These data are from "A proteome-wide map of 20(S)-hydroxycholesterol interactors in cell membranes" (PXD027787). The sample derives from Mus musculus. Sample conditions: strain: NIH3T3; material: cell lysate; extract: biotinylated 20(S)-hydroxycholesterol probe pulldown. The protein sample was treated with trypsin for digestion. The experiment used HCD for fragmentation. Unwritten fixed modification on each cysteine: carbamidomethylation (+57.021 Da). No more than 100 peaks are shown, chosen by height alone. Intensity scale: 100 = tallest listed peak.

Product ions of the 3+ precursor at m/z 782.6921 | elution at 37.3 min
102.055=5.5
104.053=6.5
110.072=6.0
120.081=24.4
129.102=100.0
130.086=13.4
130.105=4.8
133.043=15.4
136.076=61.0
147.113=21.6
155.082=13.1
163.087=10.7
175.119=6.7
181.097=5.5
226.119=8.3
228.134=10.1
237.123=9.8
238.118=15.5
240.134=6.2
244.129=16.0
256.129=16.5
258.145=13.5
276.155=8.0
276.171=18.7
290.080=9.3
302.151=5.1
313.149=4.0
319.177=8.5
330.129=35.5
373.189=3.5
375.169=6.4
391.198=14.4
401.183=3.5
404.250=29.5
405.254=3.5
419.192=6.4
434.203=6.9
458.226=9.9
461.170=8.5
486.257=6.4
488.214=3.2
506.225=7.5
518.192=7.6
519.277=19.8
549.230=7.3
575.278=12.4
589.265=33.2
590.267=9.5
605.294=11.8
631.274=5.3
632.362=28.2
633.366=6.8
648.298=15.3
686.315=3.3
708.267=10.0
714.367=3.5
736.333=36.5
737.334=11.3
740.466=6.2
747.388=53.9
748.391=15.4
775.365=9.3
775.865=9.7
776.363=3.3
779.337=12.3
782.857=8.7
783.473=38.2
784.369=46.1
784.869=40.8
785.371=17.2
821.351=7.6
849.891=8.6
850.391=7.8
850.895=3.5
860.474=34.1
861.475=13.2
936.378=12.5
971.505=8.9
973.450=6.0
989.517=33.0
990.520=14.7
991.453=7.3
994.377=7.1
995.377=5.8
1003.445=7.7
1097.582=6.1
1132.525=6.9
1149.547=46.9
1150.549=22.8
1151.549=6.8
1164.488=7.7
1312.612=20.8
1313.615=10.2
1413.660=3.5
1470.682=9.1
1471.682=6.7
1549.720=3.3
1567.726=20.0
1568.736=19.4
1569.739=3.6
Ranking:
* [Carbamyl]-FKDDVMPGTYCEIDLDKEK: 85%
Chemical formula: C101H156N24O36S2
Monoisotopic mass: 2345.0556 Da
Error: -0.5 ppm
Bond coverage: 17 of 18
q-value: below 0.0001
Species: Mus musculus
Measured neutral mass: 2345.054 Da
Residues whose order the peaks leave open: F1-K2
Matched peaks:
- y1-H2O, 129.10
- immonium Y, 136.08
- y6, 747.39
- y9, 1149.55
- y13²⁺, 784.37
- y13²⁺ isotope, 784.87
- int(DDV), 330.13
- y7, 860.47
- y8, 989.52
- y3, 404.25
- y5, 632.36
- immonium F, 120.08
- y9 isotope, 1150.55
- y1, 147.11
- y10, 1312.61
- y13, 1567.73
- y4, 519.28
- y13 isotope, 1568.74
- y13²⁺ 2nd isotope, 785.37
- int(PGT), 256.13
- int(KD), 244.13
- int(PGT-H2O), 238.12
- y6 isotope, 748.39
- immonium C(cam), 133.04
- b5, 648.30
- y8 isotope, 990.52
- y2-H2O, 258.15
- y1-NH3, 130.09
- y7 isotope, 861.48
- int(PG), 155.08
- y9²⁺, 575.28
- b6, 779.34
- a1, 163.09
- y10 isotope, 1313.62
- int(PGTYCE), 708.27
- int(KDDV), 458.23
- y13-H2O²⁺ isotope, 775.87
- y13-H2O²⁺, 775.37
- int(CE), 290.08
- y12, 1470.68
- y8-H2O, 971.51
- y14²⁺, 849.89
- int(DDVM), 461.17
- b2, 319.18
- y2, 276.16
- y14²⁺ isotope, 850.39
- int(CEID), 518.19
- b4, 549.23
- b3, 434.20
- y9-NH3, 1132.53
- y5 isotope, 633.37
- y9 2nd isotope, 1151.55
- y12 isotope, 1471.68
- immonium M, 104.05
- y8-H2O²⁺, 486.26
- int(PGTY), 419.19
- immonium E, 102.06
- b5-NH3, 631.27
- b2-NH3, 302.15
- y1-H2O isotope, 130.11
- y13 2nd isotope, 1569.74
- y14²⁺ 2nd isotope, 850.90
- y11, 1413.66
- y3 isotope, 405.25
- y13-H2O²⁺ 2nd isotope, 776.36
- y13-H2O, 1549.72